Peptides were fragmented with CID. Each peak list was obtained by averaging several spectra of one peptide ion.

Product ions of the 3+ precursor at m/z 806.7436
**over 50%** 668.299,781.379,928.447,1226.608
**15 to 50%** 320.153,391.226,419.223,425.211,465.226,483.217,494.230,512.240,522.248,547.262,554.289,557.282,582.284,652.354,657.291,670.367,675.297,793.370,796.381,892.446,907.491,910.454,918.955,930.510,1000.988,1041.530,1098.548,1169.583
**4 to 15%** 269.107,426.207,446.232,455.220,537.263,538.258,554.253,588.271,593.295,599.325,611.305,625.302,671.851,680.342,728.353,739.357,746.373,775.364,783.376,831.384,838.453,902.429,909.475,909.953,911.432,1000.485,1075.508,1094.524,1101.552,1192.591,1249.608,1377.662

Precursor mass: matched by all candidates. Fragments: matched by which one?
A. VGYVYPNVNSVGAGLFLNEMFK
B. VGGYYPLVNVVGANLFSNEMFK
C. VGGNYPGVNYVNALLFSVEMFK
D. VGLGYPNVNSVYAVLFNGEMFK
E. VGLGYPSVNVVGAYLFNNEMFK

Candidate A.

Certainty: very high
Labelled peaks: y7 (928.45) | y6 (781.38) | y5 (668.30) | y11 (1226.61) | b5 (582.28) | y9 (1098.55) | b4 (419.22) | a4 (391.23) | a5 (554.29) | b3 (320.15) | b8 (892.45) | y17 2+ (918.96) | y18 2+ M+1 (1000.99) | b7 (793.37) | y3 (425.21) | y8 (1041.53) | internal PNVNS (512.24) | internal GYVY (483.22) | y10 (1169.58) | y17-H2O 2+ M+1 (910.45) | y4 (554.25) | b11 (1192.59) | b12 (1249.61) | y18 2+ (1000.49) | internal PNVNSV (611.31) | b10-H2O (1075.51) | y3 M+1 (426.21) | b7-H2O (775.36) | y17-H2O 2+ (909.95) | y7-NH3 (911.43) | b14 (1377.66)